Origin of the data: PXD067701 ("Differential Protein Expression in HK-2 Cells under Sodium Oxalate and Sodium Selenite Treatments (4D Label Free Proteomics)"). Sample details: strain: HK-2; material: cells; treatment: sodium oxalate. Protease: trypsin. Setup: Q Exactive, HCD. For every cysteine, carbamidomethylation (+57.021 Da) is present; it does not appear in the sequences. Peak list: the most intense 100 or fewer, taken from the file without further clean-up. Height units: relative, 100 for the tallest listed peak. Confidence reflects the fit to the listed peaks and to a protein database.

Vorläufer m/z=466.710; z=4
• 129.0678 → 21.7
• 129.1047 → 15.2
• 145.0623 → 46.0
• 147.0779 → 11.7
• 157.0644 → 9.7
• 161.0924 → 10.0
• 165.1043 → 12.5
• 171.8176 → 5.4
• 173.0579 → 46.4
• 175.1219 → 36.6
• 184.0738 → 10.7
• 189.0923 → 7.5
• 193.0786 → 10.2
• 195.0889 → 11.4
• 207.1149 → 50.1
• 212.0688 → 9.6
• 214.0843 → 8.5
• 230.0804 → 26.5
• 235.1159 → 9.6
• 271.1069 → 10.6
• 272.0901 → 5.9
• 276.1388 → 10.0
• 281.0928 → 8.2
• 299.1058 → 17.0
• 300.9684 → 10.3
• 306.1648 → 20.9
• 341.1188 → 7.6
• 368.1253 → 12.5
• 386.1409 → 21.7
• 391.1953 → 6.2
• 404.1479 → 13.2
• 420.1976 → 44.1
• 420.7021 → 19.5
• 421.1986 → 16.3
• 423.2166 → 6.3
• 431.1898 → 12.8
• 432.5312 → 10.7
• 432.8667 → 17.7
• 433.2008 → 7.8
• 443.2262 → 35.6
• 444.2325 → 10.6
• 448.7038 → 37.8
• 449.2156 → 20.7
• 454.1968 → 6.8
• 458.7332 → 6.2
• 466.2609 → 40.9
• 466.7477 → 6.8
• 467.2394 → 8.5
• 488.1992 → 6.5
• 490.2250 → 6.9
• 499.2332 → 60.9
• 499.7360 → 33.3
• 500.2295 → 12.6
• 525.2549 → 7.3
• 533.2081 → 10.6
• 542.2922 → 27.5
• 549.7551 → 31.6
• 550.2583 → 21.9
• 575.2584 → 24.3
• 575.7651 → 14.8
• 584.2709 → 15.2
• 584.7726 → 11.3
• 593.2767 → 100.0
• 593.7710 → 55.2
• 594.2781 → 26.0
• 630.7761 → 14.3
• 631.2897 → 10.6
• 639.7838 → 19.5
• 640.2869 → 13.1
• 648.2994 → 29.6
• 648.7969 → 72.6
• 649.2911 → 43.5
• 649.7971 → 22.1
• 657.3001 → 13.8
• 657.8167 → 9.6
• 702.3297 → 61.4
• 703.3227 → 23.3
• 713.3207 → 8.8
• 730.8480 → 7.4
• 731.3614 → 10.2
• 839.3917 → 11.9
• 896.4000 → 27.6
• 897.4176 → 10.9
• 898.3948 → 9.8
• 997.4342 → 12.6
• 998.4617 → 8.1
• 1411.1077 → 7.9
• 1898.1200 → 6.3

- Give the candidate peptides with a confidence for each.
  DGGSSFQSTTGHCVHMR
Probability correct: 99%

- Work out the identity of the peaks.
  m/z 145.0623: a2
m/z 173.0579: b2
m/z 175.1219: y1
m/z 195.0889: internal GH
m/z 212.0688: b3-H2O
m/z 230.0804: b3
m/z 276.1388: internal FQ
m/z 299.1058: b4-H2O
m/z 306.1648: y2
m/z 386.1409: b5-H2O
m/z 404.1479: b5
m/z 420.1976: y6++
m/z 420.7021: y6++ 13C
m/z 443.2262: y3
m/z 444.2325: y3 13C
m/z 448.7038: y7++
m/z 490.2250: y8-H2O++
m/z 499.2332: y8++
m/z 499.7360: y8++ 13C
m/z 525.2549: y4-NH3
m/z 533.2081: b6-H2O
m/z 542.2922: y4
m/z 549.7551: y9++
m/z 550.2583: y9++ 13C
m/z 584.2709: y10-H2O++
m/z 584.7726: y10-H2O++ 13C
m/z 593.2767: y10++
m/z 648.2994: y11-H2O++
m/z 648.7969: y11-NH3++
m/z 657.3001: y11++
m/z 702.3297: y5
m/z 730.8480: y12++
m/z 839.3917: y6
m/z 896.4000: y7

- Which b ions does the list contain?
  b2, b3 and b5.